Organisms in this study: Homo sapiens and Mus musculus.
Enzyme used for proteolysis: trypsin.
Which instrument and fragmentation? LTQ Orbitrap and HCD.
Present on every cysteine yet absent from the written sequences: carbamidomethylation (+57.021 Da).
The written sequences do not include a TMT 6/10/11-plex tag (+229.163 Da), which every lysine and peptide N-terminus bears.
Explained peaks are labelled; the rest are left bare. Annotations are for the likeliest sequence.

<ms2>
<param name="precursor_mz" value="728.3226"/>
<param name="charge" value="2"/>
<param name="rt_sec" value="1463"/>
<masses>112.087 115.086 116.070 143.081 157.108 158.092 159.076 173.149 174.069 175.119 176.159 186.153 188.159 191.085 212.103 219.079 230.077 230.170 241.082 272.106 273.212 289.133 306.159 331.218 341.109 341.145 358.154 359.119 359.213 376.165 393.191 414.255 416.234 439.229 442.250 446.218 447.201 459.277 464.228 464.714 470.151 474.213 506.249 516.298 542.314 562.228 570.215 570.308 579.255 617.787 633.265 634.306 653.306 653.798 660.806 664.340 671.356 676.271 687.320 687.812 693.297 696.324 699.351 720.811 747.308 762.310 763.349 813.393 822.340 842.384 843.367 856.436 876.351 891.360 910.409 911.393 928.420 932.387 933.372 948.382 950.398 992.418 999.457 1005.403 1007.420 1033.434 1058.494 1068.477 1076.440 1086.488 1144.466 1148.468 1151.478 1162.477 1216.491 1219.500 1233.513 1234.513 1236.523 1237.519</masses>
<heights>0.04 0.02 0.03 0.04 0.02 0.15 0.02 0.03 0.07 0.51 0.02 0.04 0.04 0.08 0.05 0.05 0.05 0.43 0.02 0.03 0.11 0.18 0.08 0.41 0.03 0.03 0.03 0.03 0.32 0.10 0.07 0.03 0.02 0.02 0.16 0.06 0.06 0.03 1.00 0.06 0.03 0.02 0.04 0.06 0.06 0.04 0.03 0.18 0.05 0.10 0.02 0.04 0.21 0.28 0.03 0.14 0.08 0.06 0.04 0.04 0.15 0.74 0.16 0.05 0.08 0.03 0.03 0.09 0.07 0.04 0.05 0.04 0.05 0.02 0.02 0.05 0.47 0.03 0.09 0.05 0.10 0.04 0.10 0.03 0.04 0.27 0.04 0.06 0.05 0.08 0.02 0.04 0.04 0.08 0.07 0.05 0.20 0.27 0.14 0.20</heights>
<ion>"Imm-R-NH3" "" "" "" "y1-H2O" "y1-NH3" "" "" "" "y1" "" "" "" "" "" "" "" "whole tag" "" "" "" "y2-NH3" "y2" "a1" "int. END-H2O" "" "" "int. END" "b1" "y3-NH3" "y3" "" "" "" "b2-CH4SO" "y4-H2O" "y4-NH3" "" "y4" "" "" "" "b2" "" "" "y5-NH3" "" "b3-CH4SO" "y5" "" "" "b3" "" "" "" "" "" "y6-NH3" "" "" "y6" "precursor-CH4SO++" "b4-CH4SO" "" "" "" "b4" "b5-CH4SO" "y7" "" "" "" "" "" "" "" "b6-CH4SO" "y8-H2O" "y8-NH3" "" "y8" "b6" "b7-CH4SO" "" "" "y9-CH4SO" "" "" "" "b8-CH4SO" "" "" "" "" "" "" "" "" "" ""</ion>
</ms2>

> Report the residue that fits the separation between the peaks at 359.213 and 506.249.
Gap of 147.036 observed, consistent with residue mass 147.035 for methionine (M) with oxidation.

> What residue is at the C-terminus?
Arginine (R)

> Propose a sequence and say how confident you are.
EM(ox)QENDASMR (almost certain, 99%)

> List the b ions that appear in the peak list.
b1, b2, b3, b4 and b6.

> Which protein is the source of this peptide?
Cytochrome b-c1 complex subunit 1, mitochondrial (UQCRC1, P31930, Homo sapiens), residues 171 to 180.